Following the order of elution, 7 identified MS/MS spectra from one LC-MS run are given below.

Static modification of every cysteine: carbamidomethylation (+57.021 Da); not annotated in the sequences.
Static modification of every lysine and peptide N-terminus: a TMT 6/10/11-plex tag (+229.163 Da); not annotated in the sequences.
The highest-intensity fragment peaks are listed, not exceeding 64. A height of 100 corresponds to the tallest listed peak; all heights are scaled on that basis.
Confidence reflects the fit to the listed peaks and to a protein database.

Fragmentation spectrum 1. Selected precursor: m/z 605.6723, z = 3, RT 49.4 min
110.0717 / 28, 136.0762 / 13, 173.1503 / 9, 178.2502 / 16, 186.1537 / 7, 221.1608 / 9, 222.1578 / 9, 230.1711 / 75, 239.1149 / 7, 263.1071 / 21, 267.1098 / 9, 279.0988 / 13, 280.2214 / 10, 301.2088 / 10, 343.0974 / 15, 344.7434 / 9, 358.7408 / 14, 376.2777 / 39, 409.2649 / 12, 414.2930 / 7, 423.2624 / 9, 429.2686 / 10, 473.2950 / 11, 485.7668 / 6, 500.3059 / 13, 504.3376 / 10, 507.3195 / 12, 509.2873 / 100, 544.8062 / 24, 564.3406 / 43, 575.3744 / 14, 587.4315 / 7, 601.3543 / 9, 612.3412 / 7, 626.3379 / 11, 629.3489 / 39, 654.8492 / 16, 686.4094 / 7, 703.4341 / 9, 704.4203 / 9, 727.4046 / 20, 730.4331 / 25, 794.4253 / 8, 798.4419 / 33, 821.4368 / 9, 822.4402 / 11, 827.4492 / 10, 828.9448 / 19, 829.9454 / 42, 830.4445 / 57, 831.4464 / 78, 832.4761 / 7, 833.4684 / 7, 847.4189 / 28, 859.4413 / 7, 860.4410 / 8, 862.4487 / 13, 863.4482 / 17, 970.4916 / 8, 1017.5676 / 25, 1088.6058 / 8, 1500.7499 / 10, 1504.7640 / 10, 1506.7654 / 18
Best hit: KEEGDAYGMK, almost certain
Calculated monoisotopic mass: 1813.9853 Da; Bond coverage: 8 of 9; Precursor neutral mass: 1813.995 Da; Stretches of unproven order: G4-D5
Peak labels:
110.0717 / 28 ?, 136.0762 / 13 imm Y, 173.1503 / 9 ?, 178.2502 / 16 ?, 186.1537 / 7 ?, 221.1608 / 9 ?, 222.1578 / 9 ?, 230.1711 / 75 tag ion, 239.1149 / 7 ?, 263.1071 / 21 ?, 267.1098 / 9 ?, 279.0988 / 13 ?, 280.2214 / 10 ?, 301.2088 / 10 ?, 343.0974 / 15 ?, 344.7434 / 9 ?, 358.7408 / 14 b(2)^2, 376.2777 / 39 y(1), 409.2649 / 12 ?, 414.2930 / 7 ?, 423.2624 / 9 b(3)^2, 429.2686 / 10 ?, 473.2950 / 11 ?, 485.7668 / 6 ?, 500.3059 / 13 ?, 504.3376 / 10 ?, 507.3195 / 12 y(2), 509.2873 / 100 b(5)^2, 544.8062 / 24 b(6)^2, 564.3406 / 43 y(3), 575.3744 / 14 ?, 587.4315 / 7 b(1), 601.3543 / 9 ?, 612.3412 / 7 ?, 626.3379 / 11 b(7)^2, 629.3489 / 39 ?, 654.8492 / 16 b(8)^2, 686.4094 / 7 ?, 703.4341 / 9 ?, 704.4203 / 9 ?, 727.4046 / 20 y(4), 730.4331 / 25 ?, 794.4253 / 8 ?, 798.4419 / 33 y(5), 821.4368 / 9 ?, 822.4402 / 11 ?, 827.4492 / 10 ?, 828.9448 / 19 ?, 829.9454 / 42 ?, 830.4445 / 57 ?, 831.4464 / 78 ?, 832.4761 / 7 ?, 833.4684 / 7 ?, 847.4189 / 28 ?, 859.4413 / 7 ?, 860.4410 / 8 ?, 862.4487 / 13 ?, 863.4482 / 17 ?, 970.4916 / 8 y(7), 1017.5676 / 25 b(5), 1088.6058 / 8 b(6), 1500.7499 / 10 ?, 1504.7640 / 10 ?, 1506.7654 / 18 ?

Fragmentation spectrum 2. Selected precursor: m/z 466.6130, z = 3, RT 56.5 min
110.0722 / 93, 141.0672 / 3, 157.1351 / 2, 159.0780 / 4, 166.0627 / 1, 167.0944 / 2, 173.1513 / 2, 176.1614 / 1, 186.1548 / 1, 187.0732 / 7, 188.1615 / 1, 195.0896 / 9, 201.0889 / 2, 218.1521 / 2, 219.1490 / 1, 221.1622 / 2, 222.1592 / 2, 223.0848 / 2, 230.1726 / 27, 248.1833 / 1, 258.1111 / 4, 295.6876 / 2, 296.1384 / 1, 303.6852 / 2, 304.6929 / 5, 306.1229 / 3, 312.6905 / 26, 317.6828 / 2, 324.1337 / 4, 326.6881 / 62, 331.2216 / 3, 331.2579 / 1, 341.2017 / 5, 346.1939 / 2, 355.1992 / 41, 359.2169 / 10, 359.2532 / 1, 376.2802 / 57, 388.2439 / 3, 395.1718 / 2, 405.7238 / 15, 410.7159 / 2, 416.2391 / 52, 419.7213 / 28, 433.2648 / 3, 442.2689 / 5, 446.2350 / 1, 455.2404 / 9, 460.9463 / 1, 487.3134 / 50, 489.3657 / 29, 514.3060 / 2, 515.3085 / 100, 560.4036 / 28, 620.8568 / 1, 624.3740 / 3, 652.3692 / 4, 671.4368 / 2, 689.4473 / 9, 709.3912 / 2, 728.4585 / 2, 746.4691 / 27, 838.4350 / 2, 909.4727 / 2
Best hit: EGVHGEALK, almost certain
Calculated monoisotopic mass: 1396.8080 Da; Bond coverage: 8 of 8; Precursor neutral mass: 1396.817 Da; Stretches of unproven order: none
Peak labels:
110.0722 / 93 imm H, 141.0672 / 3 ?, 157.1351 / 2 ?, 159.0780 / 4 internal GE-CO, 166.0627 / 1 ?, 167.0944 / 2 internal HG-CO, 173.1513 / 2 ?, 176.1614 / 1 ?, 186.1548 / 1 ?, 187.0732 / 7 internal GE, 188.1615 / 1 ?, 195.0896 / 9 internal HG, 201.0889 / 2 internal EA, 218.1521 / 2 ?, 219.1490 / 1 ?, 221.1622 / 2 ?, 222.1592 / 2 ?, 223.0848 / 2 ?, 230.1726 / 27 tag ion, 248.1833 / 1 ?, 258.1111 / 4 internal GEA, 295.6876 / 2 ?, 296.1384 / 1 ?, 303.6852 / 2 ?, 304.6929 / 5 ?, 306.1229 / 3 internal HGE-H2O, 312.6905 / 26 ?, 317.6828 / 2 b(4)-H2O^2, 324.1337 / 4 internal HGE, 326.6881 / 62 b(4)^2, 331.2216 / 3 a(1), 331.2579 / 1 ?, 341.2017 / 5 ?, 346.1939 / 2 b(5)-H2O^2, 355.1992 / 41 b(5)^2, 359.2169 / 10 b(1), 359.2532 / 1 y(1)-NH3, 376.2802 / 57 y(1), 388.2439 / 3 a(2), 395.1718 / 2 internal HGEA, 405.7238 / 15 ?, 410.7159 / 2 b(6)-H2O^2, 416.2391 / 52 b(2), 419.7213 / 28 b(6)^2, 433.2648 / 3 y(6)-H2O^2, 442.2689 / 5 y(6)^2, 446.2350 / 1 b(7)-H2O^2, 455.2404 / 9 b(7)^2, 460.9463 / 1 ?, 487.3134 / 50 a(3), 489.3657 / 29 y(2), 514.3060 / 2 ?, 515.3085 / 100 b(3), 560.4036 / 28 y(3), 620.8568 / 1 ?, 624.3740 / 3 a(4), 652.3692 / 4 b(4), 671.4368 / 2 y(4)-H2O, 689.4473 / 9 y(4), 709.3912 / 2 b(5), 728.4585 / 2 y(5)-H2O, 746.4691 / 27 y(5), 838.4350 / 2 b(6), 909.4727 / 2 b(7)

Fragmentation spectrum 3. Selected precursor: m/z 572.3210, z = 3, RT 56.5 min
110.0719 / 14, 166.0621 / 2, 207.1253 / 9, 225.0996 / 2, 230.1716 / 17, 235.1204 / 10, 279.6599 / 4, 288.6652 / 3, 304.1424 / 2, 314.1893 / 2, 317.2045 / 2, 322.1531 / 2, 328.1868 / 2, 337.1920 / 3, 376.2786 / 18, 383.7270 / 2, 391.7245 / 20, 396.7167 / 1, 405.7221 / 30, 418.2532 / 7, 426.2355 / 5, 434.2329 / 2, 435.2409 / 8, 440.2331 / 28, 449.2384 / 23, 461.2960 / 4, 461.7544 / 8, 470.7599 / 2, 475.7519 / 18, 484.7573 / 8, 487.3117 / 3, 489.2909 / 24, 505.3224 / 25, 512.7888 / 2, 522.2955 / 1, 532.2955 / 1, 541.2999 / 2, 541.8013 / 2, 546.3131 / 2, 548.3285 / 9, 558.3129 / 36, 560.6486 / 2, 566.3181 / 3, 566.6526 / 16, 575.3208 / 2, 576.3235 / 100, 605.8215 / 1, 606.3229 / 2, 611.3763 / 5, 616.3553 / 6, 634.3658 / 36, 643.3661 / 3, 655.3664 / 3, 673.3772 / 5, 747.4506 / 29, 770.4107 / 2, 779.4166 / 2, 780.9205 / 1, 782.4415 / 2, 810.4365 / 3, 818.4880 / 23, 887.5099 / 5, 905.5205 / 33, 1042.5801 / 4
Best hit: STASPHSALEEK, almost certain
Calculated monoisotopic mass: 1713.9303 Da; Bond coverage: 11 of 11; Precursor neutral mass: 1713.941 Da; Stretches of unproven order: none
Peak labels:
110.0719 / 14 imm H, 166.0621 / 2 ?, 207.1253 / 9 internal PH-CO, 225.0996 / 2 internal HS, 230.1716 / 17 tag ion, 235.1204 / 10 internal PH, 279.6599 / 4 ?, 288.6652 / 3 ?, 304.1424 / 2 internal SPH-H2O, 314.1893 / 2 ?, 317.2045 / 2 b(1), 322.1531 / 2 internal SPH, 328.1868 / 2 ?, 337.1920 / 3 ?, 376.2786 / 18 y(1), 383.7270 / 2 ?, 391.7245 / 20 ?, 396.7167 / 1 b(6)-H2O^2, 405.7221 / 30 b(6)^2, 418.2532 / 7 b(2), 426.2355 / 5 ?, 434.2329 / 2 ?, 435.2409 / 8 ?, 440.2331 / 28 b(7)-H2O^2, 449.2384 / 23 b(7)^2, 461.2960 / 4 a(3), 461.7544 / 8 ?, 470.7599 / 2 ?, 475.7519 / 18 b(8)-H2O^2, 484.7573 / 8 b(8)^2, 487.3117 / 3 y(2)-H2O, 489.2909 / 24 b(3), 505.3224 / 25 y(2), 512.7888 / 2 y(7)-H2O^2, 522.2955 / 1 ?, 532.2955 / 1 b(9)-H2O^2, 541.2999 / 2 b(9)^2, 541.8013 / 2 b(9)^2 13C, 546.3131 / 2 ?, 548.3285 / 9 a(4), 558.3129 / 36 b(4)-H2O, 560.6486 / 2 ?, 566.3181 / 3 precursor-H2O^3, 566.6526 / 16 ?, 575.3208 / 2 ?, 576.3235 / 100 b(4), 605.8215 / 1 b(10)^2, 606.3229 / 2 b(10)^2 13C, 611.3763 / 5 ?, 616.3553 / 6 y(3)-H2O, 634.3658 / 36 y(3), 643.3661 / 3 ?, 655.3664 / 3 b(5)-H2O, 673.3772 / 5 b(5), 747.4506 / 29 y(4), 770.4107 / 2 ?, 779.4166 / 2 ?, 780.9205 / 1 ?, 782.4415 / 2 a(6), 810.4365 / 3 b(6), 818.4880 / 23 y(5), 887.5099 / 5 y(6)-H2O, 905.5205 / 33 y(6), 1042.5801 / 4 y(7)

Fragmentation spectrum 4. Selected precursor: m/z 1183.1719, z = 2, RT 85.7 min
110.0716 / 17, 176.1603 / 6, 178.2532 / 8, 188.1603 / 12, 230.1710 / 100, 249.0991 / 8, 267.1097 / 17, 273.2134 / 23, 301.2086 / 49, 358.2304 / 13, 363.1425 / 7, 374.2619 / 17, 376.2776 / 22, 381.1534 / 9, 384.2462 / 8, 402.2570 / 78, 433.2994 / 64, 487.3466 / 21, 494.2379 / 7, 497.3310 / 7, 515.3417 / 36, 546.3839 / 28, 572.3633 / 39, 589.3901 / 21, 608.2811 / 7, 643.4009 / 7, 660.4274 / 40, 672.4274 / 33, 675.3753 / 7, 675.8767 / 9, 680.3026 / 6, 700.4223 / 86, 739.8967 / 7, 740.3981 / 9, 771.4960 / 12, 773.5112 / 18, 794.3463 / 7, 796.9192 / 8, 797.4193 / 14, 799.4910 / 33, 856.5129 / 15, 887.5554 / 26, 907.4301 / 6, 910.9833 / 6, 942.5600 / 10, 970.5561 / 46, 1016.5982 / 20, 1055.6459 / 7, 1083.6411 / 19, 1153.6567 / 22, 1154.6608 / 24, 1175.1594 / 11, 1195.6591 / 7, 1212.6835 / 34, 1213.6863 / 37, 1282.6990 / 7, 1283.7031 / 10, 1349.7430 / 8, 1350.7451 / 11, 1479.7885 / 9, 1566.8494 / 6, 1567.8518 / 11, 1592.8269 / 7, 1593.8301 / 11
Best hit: ATIGQVGNLEHENINIGK, almost certain
Calculated monoisotopic mass: 2364.3167 Da; Bond coverage: 17 of 17; Precursor neutral mass: 2364.329 Da; Stretches of unproven order: none
Peak labels:
110.0716 / 17 imm H, 176.1603 / 6 ?, 178.2532 / 8 ?, 188.1603 / 12 ?, 230.1710 / 100 tag ion, 249.0991 / 8 internal EH-H2O, 267.1097 / 17 internal EH, 273.2134 / 23 a(1), 301.2086 / 49 b(1), 358.2304 / 13 ?, 363.1425 / 7 internal HEN-H2O, 374.2619 / 17 a(2), 376.2776 / 22 y(1), 381.1534 / 9 internal HEN, 384.2462 / 8 b(2)-H2O, 402.2570 / 78 b(2), 433.2994 / 64 y(2), 487.3466 / 21 a(3), 494.2379 / 7 internal NLEH, 497.3310 / 7 b(3)-H2O, 515.3417 / 36 b(3), 546.3839 / 28 y(3), 572.3633 / 39 b(4), 589.3901 / 21 ?, 608.2811 / 7 ?, 643.4009 / 7 y(4)-NH3, 660.4274 / 40 y(4), 672.4274 / 33 a(5), 675.3753 / 7 b(11)^2, 675.8767 / 9 b(11)^2 13C, 680.3026 / 6 ?, 700.4223 / 86 b(5), 739.8967 / 7 b(12)^2, 740.3981 / 9 b(12)^2 13C, 771.4960 / 12 a(6), 773.5112 / 18 y(5), 794.3463 / 7 ?, 796.9192 / 8 b(13)^2, 797.4193 / 14 b(13)^2 13C, 799.4910 / 33 b(6), 856.5129 / 15 b(7), 887.5554 / 26 y(6), 907.4301 / 6 ?, 910.9833 / 6 ?, 942.5600 / 10 a(8), 970.5561 / 46 b(8), 1016.5982 / 20 y(7), 1055.6459 / 7 a(9), 1083.6411 / 19 b(9), 1153.6567 / 22 y(8), 1154.6608 / 24 y(8) 13C, 1175.1594 / 11 ?, 1195.6591 / 7 b(10)-NH3, 1212.6835 / 34 b(10), 1213.6863 / 37 b(10) 13C, 1282.6990 / 7 y(9), 1283.7031 / 10 y(9) 13C, 1349.7430 / 8 b(11), 1350.7451 / 11 b(11) 13C, 1479.7885 / 9 ?, 1566.8494 / 6 y(12), 1567.8518 / 11 y(12) 13C, 1592.8269 / 7 b(13), 1593.8301 / 11 b(13) 13C

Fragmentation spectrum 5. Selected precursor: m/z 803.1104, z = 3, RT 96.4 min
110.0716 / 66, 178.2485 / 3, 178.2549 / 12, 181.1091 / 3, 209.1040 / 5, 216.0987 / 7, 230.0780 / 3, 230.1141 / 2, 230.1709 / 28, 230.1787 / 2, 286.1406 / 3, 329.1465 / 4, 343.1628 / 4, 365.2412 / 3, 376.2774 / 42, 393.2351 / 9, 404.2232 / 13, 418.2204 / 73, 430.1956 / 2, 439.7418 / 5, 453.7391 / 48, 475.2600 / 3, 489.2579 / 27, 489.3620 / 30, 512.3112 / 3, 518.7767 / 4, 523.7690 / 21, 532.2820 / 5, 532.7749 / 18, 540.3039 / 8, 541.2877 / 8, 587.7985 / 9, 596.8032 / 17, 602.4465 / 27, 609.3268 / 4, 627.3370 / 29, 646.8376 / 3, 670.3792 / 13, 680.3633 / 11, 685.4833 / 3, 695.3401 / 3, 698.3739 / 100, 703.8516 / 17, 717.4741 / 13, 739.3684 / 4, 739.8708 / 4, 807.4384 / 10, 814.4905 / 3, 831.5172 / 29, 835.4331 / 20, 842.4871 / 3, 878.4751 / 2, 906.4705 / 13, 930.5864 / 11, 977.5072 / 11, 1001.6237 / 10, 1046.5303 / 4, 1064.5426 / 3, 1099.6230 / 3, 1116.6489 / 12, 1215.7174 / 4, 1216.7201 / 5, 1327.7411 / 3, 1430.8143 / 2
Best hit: YFSAHAASQVDAVNDLLK, almost certain
Calculated monoisotopic mass: 2406.2949 Da; Bond coverage: 17 of 17; Precursor neutral mass: 2406.309 Da; Stretches of unproven order: none
Peak labels:
110.0716 / 66 imm H, 178.2485 / 3 ?, 178.2549 / 12 ?, 181.1091 / 3 internal AH-CO, 209.1040 / 5 internal AH, 216.0987 / 7 internal SQ, 230.0780 / 3 internal ND, 230.1141 / 2 internal AAS, 230.1709 / 28 tag ion, 230.1787 / 2 ?, 286.1406 / 3 internal VDA, 329.1465 / 4 internal VND, 343.1628 / 4 internal QVD, 365.2412 / 3 a(1), 376.2774 / 42 y(1), 393.2351 / 9 b(1), 404.2232 / 13 ?, 418.2204 / 73 b(5)^2, 430.1956 / 2 internal SQVD, 439.7418 / 5 ?, 453.7391 / 48 b(6)^2, 475.2600 / 3 ?, 489.2579 / 27 b(7)^2, 489.3620 / 30 y(2), 512.3112 / 3 a(2), 518.7767 / 4 ?, 523.7690 / 21 b(8)-H2O^2, 532.2820 / 5 ?, 532.7749 / 18 b(8)^2, 540.3039 / 8 b(2), 541.2877 / 8 ?, 587.7985 / 9 b(9)-H2O^2, 596.8032 / 17 b(9)^2, 602.4465 / 27 y(3), 609.3268 / 4 b(3)-H2O, 627.3370 / 29 b(3), 646.8376 / 3 ?, 670.3792 / 13 a(4), 680.3633 / 11 b(4)-H2O, 685.4833 / 3 ?, 695.3401 / 3 b(11)-NH3^2, 698.3739 / 100 b(4), 703.8516 / 17 b(11)^2, 717.4741 / 13 y(4), 739.3684 / 4 b(12)^2, 739.8708 / 4 b(12)^2 13C, 807.4384 / 10 a(5), 814.4905 / 3 y(5)-NH3, 831.5172 / 29 y(5), 835.4331 / 20 b(5), 842.4871 / 3 ?, 878.4751 / 2 a(6), 906.4705 / 13 b(6), 930.5864 / 11 y(6), 977.5072 / 11 b(7), 1001.6237 / 10 y(7), 1046.5303 / 4 b(8)-H2O, 1064.5426 / 3 b(8), 1099.6230 / 3 y(8)-NH3, 1116.6489 / 12 y(8), 1215.7174 / 4 y(9), 1216.7201 / 5 y(9) 13C, 1327.7411 / 3 ?, 1430.8143 / 2 y(11)

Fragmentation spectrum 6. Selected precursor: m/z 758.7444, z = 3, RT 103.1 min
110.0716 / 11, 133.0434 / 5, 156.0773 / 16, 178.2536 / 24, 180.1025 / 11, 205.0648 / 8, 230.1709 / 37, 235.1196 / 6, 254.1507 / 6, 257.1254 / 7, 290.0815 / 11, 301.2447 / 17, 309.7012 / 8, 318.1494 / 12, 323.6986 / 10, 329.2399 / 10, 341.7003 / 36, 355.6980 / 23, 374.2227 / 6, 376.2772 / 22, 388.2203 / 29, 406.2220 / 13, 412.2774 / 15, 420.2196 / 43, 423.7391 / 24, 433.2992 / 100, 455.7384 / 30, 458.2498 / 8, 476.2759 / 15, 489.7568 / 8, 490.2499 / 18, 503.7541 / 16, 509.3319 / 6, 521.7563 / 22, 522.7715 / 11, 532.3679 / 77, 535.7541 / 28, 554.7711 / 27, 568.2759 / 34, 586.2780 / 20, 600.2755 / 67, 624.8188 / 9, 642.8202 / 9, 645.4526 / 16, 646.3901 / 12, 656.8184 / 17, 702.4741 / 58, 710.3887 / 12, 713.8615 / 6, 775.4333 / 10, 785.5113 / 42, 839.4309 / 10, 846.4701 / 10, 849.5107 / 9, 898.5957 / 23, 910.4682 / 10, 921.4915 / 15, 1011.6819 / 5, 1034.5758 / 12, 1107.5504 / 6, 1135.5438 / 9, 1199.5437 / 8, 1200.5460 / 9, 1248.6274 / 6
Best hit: VM[+15.9949]PHEACEILM[+15.9949]GLVGK, almost certain
Calculated monoisotopic mass: 2273.1988 Da; Bond coverage: 14 of 15; Precursor neutral mass: 2273.211 Da; Stretches of unproven order: P3-H4
Peak labels:
110.0716 / 11 imm H, 133.0434 / 5 imm C(cam), 156.0773 / 16 ?, 178.2536 / 24 ?, 180.1025 / 11 ?, 205.0648 / 8 internal M[+15.9949]G, 230.1709 / 37 tag ion, 235.1196 / 6 internal PH, 254.1507 / 6 ?, 257.1254 / 7 ?, 290.0815 / 11 internal CE, 301.2447 / 17 a(1), 309.7012 / 8 ?, 318.1494 / 12 internal LM[+15.9949]G, 323.6986 / 10 ?, 329.2399 / 10 b(1), 341.7003 / 36 ?, 355.6980 / 23 b(4)^2, 374.2227 / 6 ?, 376.2772 / 22 y(1), 388.2203 / 29 ?, 406.2220 / 13 ?, 412.2774 / 15 b(2)-CH4SO, 420.2196 / 43 b(5)^2, 423.7391 / 24 ?, 433.2992 / 100 y(2), 455.7384 / 30 b(6)^2, 458.2498 / 8 ?, 476.2759 / 15 b(2), 489.7568 / 8 ?, 490.2499 / 18 ?, 503.7541 / 16 ?, 509.3319 / 6 b(3)-CH4SO, 521.7563 / 22 ?, 522.7715 / 11 ?, 532.3679 / 77 y(3), 535.7541 / 28 b(7)^2, 554.7711 / 27 ?, 568.2759 / 34 ?, 586.2780 / 20 ?, 600.2755 / 67 b(8)^2, 624.8188 / 9 ?, 642.8202 / 9 ?, 645.4526 / 16 y(4), 646.3901 / 12 b(4)-CH4SO, 656.8184 / 17 b(9)^2, 702.4741 / 58 y(5), 710.3887 / 12 b(4), 713.8615 / 6 ?, 775.4333 / 10 b(5)-CH4SO, 785.5113 / 42 y(6)-CH4SO, 839.4309 / 10 b(5), 846.4701 / 10 b(6)-CH4SO, 849.5107 / 9 y(6), 898.5957 / 23 y(7)-CH4SO, 910.4682 / 10 b(6), 921.4915 / 15 ?, 1011.6819 / 5 y(8)-CH4SO, 1034.5758 / 12 ?, 1107.5504 / 6 ?, 1135.5438 / 9 b(8)-CH4SO, 1199.5437 / 8 b(8), 1200.5460 / 9 b(8) 13C, 1248.6274 / 6 b(9)-CH4SO

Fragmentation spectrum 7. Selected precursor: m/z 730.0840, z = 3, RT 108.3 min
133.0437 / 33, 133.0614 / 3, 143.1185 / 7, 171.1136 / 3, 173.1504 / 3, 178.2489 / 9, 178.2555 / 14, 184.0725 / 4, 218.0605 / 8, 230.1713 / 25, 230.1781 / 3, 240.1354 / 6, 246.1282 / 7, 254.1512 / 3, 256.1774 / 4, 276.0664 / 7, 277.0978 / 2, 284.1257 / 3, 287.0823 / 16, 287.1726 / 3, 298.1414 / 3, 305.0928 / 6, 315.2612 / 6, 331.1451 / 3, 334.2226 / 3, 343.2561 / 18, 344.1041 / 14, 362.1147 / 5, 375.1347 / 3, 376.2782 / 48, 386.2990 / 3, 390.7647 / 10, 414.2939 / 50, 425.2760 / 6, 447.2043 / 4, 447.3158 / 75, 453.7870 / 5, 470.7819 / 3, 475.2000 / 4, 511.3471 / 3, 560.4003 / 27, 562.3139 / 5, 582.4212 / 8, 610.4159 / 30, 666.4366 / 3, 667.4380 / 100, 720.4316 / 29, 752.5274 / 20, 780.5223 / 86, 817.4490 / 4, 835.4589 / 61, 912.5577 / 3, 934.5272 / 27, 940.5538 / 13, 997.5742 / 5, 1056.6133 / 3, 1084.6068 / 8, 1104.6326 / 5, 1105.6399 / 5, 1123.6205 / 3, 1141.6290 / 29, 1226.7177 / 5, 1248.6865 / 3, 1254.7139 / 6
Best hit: IAPVGICGSGLVDCLAK, almost certain
Calculated monoisotopic mass: 2187.2161 Da; Bond coverage: 16 of 16; Precursor neutral mass: 2187.230 Da; Stretches of unproven order: none
Peak labels:
133.0437 / 33 imm C(cam), 133.0614 / 3 ?, 143.1185 / 7 internal GI-CO, 171.1136 / 3 internal GI, 173.1504 / 3 ?, 178.2489 / 9 ?, 178.2555 / 14 ?, 184.0725 / 4 ?, 218.0605 / 8 internal CG, 230.1713 / 25 tag ion, 230.1781 / 3 ?, 240.1354 / 6 ?, 246.1282 / 7 ?, 254.1512 / 3 internal PVG, 256.1774 / 4 ?, 276.0664 / 7 internal DC, 277.0978 / 2 ?, 284.1257 / 3 ?, 287.0823 / 16 internal CGS-H2O, 287.1726 / 3 ?, 298.1414 / 3 ?, 305.0928 / 6 internal CGS, 315.2612 / 6 a(1), 331.1451 / 3 internal GIC, 334.2226 / 3 ?, 343.2561 / 18 b(1), 344.1041 / 14 ?, 362.1147 / 5 internal CGSG, 375.1347 / 3 internal VDC, 376.2782 / 48 y(1), 386.2990 / 3 a(2), 390.7647 / 10 ?, 414.2939 / 50 b(2), 425.2760 / 6 ?, 447.2043 / 4 ?, 447.3158 / 75 y(2), 453.7870 / 5 ?, 470.7819 / 3 ?, 475.2000 / 4 ?, 511.3471 / 3 b(3), 560.4003 / 27 y(3), 562.3139 / 5 ?, 582.4212 / 8 a(4), 610.4159 / 30 b(4), 666.4366 / 3 ?, 667.4380 / 100 b(5), 720.4316 / 29 y(4), 752.5274 / 20 a(6), 780.5223 / 86 b(6), 817.4490 / 4 y(5)-H2O, 835.4589 / 61 y(5), 912.5577 / 3 a(7), 934.5272 / 27 y(6), 940.5538 / 13 b(7), 997.5742 / 5 b(8), 1056.6133 / 3 a(9), 1084.6068 / 8 b(9), 1104.6326 / 5 y(8), 1105.6399 / 5 y(8) 13C, 1123.6205 / 3 b(10)-H2O, 1141.6290 / 29 b(10), 1226.7177 / 5 a(11), 1248.6865 / 3 y(10), 1254.7139 / 6 b(11)

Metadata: Taxon: Desulfitobacterium hafniense DCB-2. Sample details: strain: DCB-2; material: cells; extract: OFF-Gel peptide fraction; fraction: 05. Proteolysis was carried out with trypsin. MS2 spectra: HCD, acquired on Orbitrap Fusion Lumos.